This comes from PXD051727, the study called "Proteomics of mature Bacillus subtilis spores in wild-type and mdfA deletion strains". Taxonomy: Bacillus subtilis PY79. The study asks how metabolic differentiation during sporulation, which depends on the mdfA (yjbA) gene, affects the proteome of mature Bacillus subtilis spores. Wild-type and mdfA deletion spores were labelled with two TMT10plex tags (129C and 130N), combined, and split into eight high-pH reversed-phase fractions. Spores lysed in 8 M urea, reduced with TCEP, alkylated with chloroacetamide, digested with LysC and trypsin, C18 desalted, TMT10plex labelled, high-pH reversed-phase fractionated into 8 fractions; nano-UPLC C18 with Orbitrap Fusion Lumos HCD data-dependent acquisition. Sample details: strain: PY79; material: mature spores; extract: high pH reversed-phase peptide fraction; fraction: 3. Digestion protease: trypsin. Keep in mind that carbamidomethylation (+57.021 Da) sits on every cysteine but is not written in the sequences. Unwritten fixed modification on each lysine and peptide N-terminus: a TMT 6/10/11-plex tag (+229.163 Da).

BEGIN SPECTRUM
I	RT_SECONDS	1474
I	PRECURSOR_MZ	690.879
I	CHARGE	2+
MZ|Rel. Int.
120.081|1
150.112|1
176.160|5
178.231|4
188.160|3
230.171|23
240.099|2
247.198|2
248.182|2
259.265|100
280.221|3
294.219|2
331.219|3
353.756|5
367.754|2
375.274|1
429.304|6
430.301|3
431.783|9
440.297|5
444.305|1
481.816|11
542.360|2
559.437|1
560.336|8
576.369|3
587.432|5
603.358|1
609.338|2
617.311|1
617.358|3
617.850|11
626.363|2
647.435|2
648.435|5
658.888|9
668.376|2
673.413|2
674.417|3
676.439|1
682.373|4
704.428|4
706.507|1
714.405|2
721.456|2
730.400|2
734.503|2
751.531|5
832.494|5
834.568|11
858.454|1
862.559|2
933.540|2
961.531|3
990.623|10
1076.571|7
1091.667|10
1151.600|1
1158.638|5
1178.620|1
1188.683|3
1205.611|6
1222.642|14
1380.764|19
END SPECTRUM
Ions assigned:
b1	587.432
b2	734.503
b3	862.559
b4	990.623
b5²⁺	560.336
b6²⁺	617.358
a1	559.437
a2	706.507
a3	834.568
parent-NH3²⁺	682.373
parent	1380.764
immonium F	120.081
whole tag	230.171
Suggested sequence: KFQQENE
Confidence: 0.90
Runners-up: none found
PTMs: only the fixed ones
Chemical formula: C55[13C]8H99N13[15N]2O19
Theoretical neutral mass: 1379.7451 Da
Intensity explained: 24%
Bonds covered: 6 of 6
Protein match: Phosphoserine aminotransferase (serC, P80862)
Position in protein: 353-359
Taxon: Bacillus subtilis